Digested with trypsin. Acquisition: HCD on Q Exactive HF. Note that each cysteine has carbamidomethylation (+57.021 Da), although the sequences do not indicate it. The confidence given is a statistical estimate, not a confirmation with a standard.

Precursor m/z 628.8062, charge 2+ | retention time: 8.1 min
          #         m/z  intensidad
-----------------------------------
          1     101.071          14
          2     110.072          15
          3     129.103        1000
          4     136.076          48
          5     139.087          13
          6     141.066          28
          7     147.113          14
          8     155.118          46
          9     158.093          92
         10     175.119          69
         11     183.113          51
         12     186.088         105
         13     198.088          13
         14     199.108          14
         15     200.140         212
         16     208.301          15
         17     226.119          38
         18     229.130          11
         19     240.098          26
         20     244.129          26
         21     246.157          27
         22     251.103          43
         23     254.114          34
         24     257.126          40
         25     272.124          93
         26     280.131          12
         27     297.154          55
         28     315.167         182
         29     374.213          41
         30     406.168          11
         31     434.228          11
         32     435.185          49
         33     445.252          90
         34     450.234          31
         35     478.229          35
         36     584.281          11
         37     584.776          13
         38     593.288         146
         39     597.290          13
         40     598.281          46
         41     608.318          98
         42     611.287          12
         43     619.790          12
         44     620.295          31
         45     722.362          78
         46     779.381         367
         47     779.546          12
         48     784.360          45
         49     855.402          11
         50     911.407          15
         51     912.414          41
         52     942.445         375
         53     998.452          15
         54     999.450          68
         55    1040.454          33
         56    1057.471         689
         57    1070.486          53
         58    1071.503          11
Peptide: AKDYGNYAQAR - high, 99%
Modified residues: none
Molecular formula: C54H81N17O18
Error: +2.6 ppm
Share of listed intensity explained: 59%
Neutral mass: 1255.598 Da
Order not shown by the fragments: none
Assignments: imm Q 101.07, imm Y 136.08, y1-NH3 158.09, y1 175.12, b2-NH3 183.11, b2 200.14, y2-NH3 229.13, int. KD 244.13, y2 246.16, b3-H2O 297.15, b3 315.17, y3 374.21, y4 445.25, a4 450.23, b4 478.23, y10-H2O^2 584.28, y10-NH3^2 584.78, y10^2 593.29, y5 608.32, prec-NH3^2 620.30, y6 722.36, y7 779.38, y8 942.45, y9-NH3 1040.45, y9 1057.47